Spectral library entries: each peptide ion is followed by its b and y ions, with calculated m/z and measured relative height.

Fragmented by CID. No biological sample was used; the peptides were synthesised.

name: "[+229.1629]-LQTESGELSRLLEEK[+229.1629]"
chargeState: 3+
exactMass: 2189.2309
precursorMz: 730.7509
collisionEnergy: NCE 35
peakList:
  317.684: 1  # y3++
  343.254: 30  # b1+
  376.276: 49  # y1+
  430.768: 1  # y5++
  471.313: 27  # b2+
  505.318: 72  # y2+
  508.819: 5  # y6++
  552.335: 8  # y7++
  572.361: 14  # b3+
  608.877: 59  # y8++
  634.361: 50  # y3+
  665.862: 31  # b10++
  673.398: 12  # y9++
  701.403: 63  # b4+
  722.404: 2  # b11++
  745.425: 59  # y11++
  747.445: 51  # y4+
  778.946: 21  # b12++
  788.435: 18  # b5+
  809.946: 21  # y12++
  843.467: 46  # b13++
  845.457: 17  # b6+
  860.529: 100  # y5+
  907.989: 35  # b14++
  924.499: 72  # y14++
  974.499: 77  # b7+
  1087.583: 20  # b8+
  1103.662: 3  # y7+
  1174.615: 7  # b9+
  1216.746: 3  # y8+
  1345.789: 1  # y9+
  1402.810: 1  # y10+
  1489.842: 2  # y11+
  1556.885: 1  # b12+
  1685.927: 1  # b13+

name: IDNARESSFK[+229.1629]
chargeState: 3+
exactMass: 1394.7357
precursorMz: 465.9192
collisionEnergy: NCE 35
peakList:
  229.118: 11  # b2+
  262.176: 11  # y2++
  305.692: 3  # y3++
  343.161: 1  # b3+
  349.208: 1  # y4++
  350.175: 2  # b6++
  376.276: 36  # y1+
  393.691: 4  # b7++
  414.198: 4  # b4+
  437.207: 5  # b8++
  491.780: 8  # y6++
  510.741: 6  # b9++
  523.344: 21  # y2+
  527.298: 12  # y7++
  570.299: 2  # b5+
  584.320: 100  # y8++
  610.376: 8  # y3+
  641.833: 62  # y9++
  697.408: 1  # y4+
  699.342: 2  # b6+
  786.374: 3  # b7+
  873.406: 4  # b8+

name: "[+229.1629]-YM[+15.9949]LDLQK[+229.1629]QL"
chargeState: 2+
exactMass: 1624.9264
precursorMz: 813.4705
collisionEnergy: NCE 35
peakList:
  617.418: 17  # y3+
  683.894: 33  # b7++
  745.477: 17  # y4+
  747.923: 50  # b8++
  768.380: 67  # b4+
  858.561: 100  # y5+
  973.588: 17  # y6+